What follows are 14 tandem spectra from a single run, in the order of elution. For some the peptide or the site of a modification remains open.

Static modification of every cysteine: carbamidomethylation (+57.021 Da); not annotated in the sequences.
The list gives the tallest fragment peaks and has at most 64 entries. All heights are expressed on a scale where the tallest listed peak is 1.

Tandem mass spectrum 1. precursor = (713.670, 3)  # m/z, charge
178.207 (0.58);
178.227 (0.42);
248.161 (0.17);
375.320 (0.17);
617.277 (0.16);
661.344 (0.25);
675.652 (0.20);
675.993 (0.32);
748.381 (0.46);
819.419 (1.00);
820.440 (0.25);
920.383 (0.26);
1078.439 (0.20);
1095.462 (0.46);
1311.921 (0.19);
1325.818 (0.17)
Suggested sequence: STSGHAYTDTGK(+114.04)ASGNLETK
Estimated probability: 0.90
Share of listed intensity explained: 44%; Backbone bonds with an ion: 6 of 19; Protein match: Non-selective voltage-gated ion channel VDAC3 (VDAC3, Q9Y277); Neutral mass: 2137.988 Da; Termini: one end was not made by the enzyme
Labelled peaks: 248.161 y2; 661.344 y6; 748.381 y7; 819.419 y8; 920.383 b9; 1078.439 b11

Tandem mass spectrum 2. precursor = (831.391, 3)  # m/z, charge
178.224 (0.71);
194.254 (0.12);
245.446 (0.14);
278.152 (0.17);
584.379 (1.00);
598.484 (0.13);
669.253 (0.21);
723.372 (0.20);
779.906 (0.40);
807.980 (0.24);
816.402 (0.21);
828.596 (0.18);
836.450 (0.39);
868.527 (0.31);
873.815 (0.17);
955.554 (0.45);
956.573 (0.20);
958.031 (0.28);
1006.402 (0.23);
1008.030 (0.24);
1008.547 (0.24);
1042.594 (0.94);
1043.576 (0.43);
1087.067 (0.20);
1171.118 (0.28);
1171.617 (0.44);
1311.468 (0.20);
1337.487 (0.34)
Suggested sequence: CGGK(+114.04)SSEDATDDISSGNIPVLQK
Estimated probability: 0.90
Share of listed intensity explained: 38%; Backbone bonds with an ion: 6 of 22; Protein match: E3 ubiquitin-protein ligase MIB1 (MIB1, Q86YT6); Neutral mass: 2491.151 Da; Termini: one end was not made by the enzyme
Labelled peaks: 584.379 y5; 669.253 b12++; 868.527 y8; 955.554 y9; 1006.402 b9; 1042.594 y10; 1337.487 b12

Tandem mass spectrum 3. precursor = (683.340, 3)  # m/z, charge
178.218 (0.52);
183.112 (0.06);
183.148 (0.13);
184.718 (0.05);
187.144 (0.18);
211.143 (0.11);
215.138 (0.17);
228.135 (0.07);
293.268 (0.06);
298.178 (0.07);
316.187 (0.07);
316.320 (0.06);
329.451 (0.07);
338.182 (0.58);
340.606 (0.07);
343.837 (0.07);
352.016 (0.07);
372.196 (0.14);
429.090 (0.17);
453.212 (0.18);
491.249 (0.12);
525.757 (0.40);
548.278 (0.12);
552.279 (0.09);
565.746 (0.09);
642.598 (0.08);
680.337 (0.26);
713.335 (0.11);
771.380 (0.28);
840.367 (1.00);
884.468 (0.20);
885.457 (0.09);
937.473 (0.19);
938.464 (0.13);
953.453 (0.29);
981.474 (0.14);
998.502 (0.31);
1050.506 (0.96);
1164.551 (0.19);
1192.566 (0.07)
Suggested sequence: PTCK(+114.04)AVLNPLCQVDYR
Estimated probability: 0.99
Share of listed intensity explained: 67%; Backbone bonds with an ion: 9 of 15; Protein match: Protein transport protein Sec23B (SEC23B, Q15437); Neutral mass: 2046.998 Da
Labelled peaks: 183.148 int. PL-CO; 211.143 int. PL; 228.135 int. LN; 338.182 y2; 453.212 y3; 491.249 b8-NH3++; 525.757 y8++; 552.279 y4; 680.337 y5; 713.335 int. PLCQVD; 771.380 b6; 840.367 y6; 884.468 b7; 953.453 y7; 981.474 b8-NH3; 998.502 b8; 1050.506 y8; 1164.551 y9

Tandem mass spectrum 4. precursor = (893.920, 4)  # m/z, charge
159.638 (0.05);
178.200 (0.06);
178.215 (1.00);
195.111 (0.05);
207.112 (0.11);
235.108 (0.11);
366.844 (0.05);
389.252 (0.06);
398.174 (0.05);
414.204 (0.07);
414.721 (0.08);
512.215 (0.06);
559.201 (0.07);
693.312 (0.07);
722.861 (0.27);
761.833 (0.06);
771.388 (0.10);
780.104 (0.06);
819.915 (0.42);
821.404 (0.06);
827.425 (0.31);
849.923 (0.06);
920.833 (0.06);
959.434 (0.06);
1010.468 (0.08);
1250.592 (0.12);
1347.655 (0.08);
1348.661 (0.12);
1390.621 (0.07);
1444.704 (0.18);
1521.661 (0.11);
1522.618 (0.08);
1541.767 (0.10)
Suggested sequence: AYYNPGNPHNVYMPTSQPPPPPYYPPEDK(+114.04)K
Estimated probability: 0.90
Share of listed intensity explained: 54%; Backbone bonds with an ion: 13 of 29; Protein match: WW domain-binding protein 2 (WBP2, Q969T9); Neutral mass: 3571.651 Da; Termini: one end was not made by the enzyme
Labelled peaks: 195.111 int. PP; 207.112 a2; 235.108 b2; 389.252 y2; 398.174 b3; 512.215 b4; 722.861 y11++; 771.388 y12++; 819.915 y13++; 827.425 y6; 1250.592 y9; 1347.655 y10; 1348.661 y22++; 1390.621 b12; 1444.704 y11; 1521.661 b13; 1541.767 y12

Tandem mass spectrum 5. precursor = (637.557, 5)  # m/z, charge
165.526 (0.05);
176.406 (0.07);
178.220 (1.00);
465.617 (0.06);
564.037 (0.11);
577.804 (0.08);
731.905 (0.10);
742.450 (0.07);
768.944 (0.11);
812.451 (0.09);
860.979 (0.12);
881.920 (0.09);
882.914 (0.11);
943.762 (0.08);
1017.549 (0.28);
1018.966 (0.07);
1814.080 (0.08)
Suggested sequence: KLSVLHIHGVYTNPSGIVLHPAGYQNVLR at M+1
Estimated probability: 0.60
Neutral mass: 3182.749 Da (M+1 peak)
Labelled peaks: 577.804 y10++; 731.905 b13++; 768.944 y14++; 812.451 y15++; 860.979 y16++; 1017.549 y9

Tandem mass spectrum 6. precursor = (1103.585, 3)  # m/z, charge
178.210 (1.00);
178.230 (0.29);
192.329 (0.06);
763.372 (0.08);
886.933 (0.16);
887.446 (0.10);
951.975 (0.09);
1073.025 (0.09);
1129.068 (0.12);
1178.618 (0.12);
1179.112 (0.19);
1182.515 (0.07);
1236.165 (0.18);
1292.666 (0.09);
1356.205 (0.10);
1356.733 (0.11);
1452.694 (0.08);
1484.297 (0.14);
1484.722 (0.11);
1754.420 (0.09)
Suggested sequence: LLDPSAEIIVLK(+114.04)EPPTIRPNSPYDLCSR at M+1
Estimated probability: 0.60
Neutral mass: 3307.733 Da (M+1 peak)
Labelled peaks: 886.933 y15++; 1129.068 y18++; 1178.618 y19++; 1179.112 y19++ isotope; 1356.205 y22++

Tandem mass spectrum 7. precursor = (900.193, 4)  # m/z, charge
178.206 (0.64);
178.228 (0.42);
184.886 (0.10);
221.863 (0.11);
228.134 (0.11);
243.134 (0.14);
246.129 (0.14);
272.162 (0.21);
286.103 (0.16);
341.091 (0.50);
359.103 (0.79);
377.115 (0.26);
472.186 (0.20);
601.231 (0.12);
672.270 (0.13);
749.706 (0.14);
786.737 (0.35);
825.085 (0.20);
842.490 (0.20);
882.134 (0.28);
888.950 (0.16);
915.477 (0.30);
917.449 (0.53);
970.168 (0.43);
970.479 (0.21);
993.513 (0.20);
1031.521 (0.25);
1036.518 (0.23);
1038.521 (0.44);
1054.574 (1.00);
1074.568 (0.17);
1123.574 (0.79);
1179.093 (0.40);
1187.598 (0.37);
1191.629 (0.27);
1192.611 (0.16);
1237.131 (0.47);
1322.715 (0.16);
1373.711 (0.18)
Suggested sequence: ESCLEAYTGIVQGLK(+114.04)GDQENVHPDVMLVQPR at M+1
Estimated probability: 0.90
Share of listed intensity explained: 63%; Backbone bonds with an ion: 13 of 30; Protein match: Importin subunit beta-1 (KPNB1, Q14974); Neutral mass: 3596.743 Da (M+1 peak)
Labelled peaks: 228.134 int. VQ; 243.134 int. LE; 272.162 int. TGI; 359.103 b3-H2O; 377.115 b3; 472.186 b4-H2O; 601.231 b5-H2O; 672.270 b6-H2O; 825.085 y21+++; 842.490 y7; 888.950 y15++; 915.477 y24+++; 917.449 y16++; 993.513 y26+++; 1036.518 y27+++; 1038.521 y17++; 1054.574 y9; 1123.574 y19++; 1179.093 y20-NH3++; 1187.598 y20++; 1191.629 y10; 1237.131 y21++

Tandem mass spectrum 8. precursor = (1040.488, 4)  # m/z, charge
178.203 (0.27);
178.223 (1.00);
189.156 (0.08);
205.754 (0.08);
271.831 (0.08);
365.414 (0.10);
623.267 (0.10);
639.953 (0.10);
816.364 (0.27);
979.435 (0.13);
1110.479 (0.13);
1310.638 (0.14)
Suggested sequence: MPPPQAFTCNTADAPSKDIFVK(+114.04)LTTMAMYPEDHYR at M+1
Estimated probability: 0.30
Other candidates: MPPPQAFTCNTADAPSK(+114.04)DIFVKLTTMAMYPEDHYR at M+1 0.30
The fragments leave the site open.
Neutral mass: 4157.923 Da (M+1 peak)
Labelled peaks (top candidate): 816.364 y6; 979.435 y7; 1110.479 y8; 1310.638 y33+++

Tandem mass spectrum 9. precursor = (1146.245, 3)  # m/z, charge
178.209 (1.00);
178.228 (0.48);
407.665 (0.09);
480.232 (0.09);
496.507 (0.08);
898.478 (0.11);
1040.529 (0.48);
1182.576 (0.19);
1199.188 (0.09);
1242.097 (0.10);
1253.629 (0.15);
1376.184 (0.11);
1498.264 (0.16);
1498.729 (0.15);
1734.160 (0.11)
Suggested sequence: ITINPGCVVVDGMPPGVSFK(+114.04)APSYLEISSMR at M+1
Estimated probability: 0.60
Neutral mass: 3435.713 Da (M+1 peak)
Labelled peaks: 480.232 y4; 1040.529 y18++; 1182.576 y10; 1253.629 y11

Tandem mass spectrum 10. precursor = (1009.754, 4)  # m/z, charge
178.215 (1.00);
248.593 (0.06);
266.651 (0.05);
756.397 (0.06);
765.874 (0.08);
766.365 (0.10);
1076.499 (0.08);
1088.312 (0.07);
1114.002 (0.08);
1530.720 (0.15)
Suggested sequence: IQQDTGIPEEDQELLQEAGLALIPDK(+114.04)PATQCISDGK at M+1
Estimated probability: 0.55
Neutral mass: 4034.987 Da (M+1 peak)
Labelled peaks: 756.397 b7; 765.874 y13++; 1076.499 y10; 1530.720 y13

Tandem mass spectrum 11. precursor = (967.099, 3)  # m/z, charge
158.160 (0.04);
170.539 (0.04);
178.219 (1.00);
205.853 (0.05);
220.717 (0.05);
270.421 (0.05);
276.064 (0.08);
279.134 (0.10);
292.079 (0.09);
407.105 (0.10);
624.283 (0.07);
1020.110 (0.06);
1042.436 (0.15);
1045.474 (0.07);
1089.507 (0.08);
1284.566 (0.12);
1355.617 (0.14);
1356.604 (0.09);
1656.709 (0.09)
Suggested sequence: MCDFGISGYLVDSVAK(+114.04)TMDAGCKPY
Estimated probability: 0.90
Share of listed intensity explained: 34%; Backbone bonds with an ion: 8 of 24; Protein match: Dual specificity mitogen-activated protein kinase kinase 3 (MAP2K3, P46734); Neutral mass: 2898.275 Da; Termini: one end was not made by the enzyme
Labelled peaks: 279.134 y2; 292.079 b2; 407.105 b3; 624.283 y5; 1042.436 y9; 1045.474 b18++; 1284.566 y10; 1355.617 y11

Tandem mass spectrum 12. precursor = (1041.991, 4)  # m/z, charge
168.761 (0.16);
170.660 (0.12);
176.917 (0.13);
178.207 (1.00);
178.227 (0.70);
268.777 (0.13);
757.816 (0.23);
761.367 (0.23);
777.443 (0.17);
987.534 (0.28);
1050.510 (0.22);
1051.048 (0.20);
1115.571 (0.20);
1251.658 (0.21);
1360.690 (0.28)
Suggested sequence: QLAEEPM(+15.99)DTDQGNSMLSAIQSEVAK(+114.04)NQMLIEEEVQK at M+1
Estimated probability: 0.30
Other candidates: QLAEEPMDTDQGNSM(+15.99)LSAIQSEVAK(+114.04)NQMLIEEEVQK at M+1 0.25
The fragments leave the site open.
Neutral mass: 4163.935 Da (M+1 peak)
Labelled peaks (top candidate): 761.367 y6; 987.534 y8; 1050.510 y17-NH3++; 1115.571 y18++; 1360.690 y11

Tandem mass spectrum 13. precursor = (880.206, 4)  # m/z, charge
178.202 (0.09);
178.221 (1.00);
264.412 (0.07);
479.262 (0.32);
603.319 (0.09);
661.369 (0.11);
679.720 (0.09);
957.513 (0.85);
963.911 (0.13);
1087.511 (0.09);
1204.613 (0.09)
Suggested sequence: AALPLTTSDTK(+114.04)TVSEWISQMATLPQASNLATR at M+1
Estimated probability: 0.60
Neutral mass: 3516.795 Da (M+1 peak)
Labelled peaks: 479.262 y9++; 661.369 y6; 957.513 y9

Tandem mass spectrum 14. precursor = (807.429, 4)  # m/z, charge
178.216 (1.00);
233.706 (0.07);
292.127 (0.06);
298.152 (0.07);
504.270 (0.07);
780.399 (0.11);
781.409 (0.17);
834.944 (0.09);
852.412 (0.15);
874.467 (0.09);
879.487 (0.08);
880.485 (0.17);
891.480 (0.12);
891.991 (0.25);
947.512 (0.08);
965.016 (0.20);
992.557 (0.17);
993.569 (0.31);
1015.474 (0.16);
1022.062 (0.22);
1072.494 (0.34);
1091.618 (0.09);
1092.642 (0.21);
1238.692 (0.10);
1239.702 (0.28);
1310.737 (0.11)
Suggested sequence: unidentified
Neutral mass: 3225.687 Da

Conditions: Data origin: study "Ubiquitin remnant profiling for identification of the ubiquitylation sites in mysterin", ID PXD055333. Sample: Homo sapiens. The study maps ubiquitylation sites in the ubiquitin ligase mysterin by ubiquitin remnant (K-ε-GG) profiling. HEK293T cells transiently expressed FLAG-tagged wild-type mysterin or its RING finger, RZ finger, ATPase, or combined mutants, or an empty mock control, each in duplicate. Conditions of this sample: strain: HEK293T; material: cells; genotype: mysterin RING finger mutant (H4014N) overexpression; extract: K-ε-GG ubiquitin remnant peptide enrichment. Digestion: trypsin. Instrument: Orbitrap Fusion Lumos (fragmentation by HCD).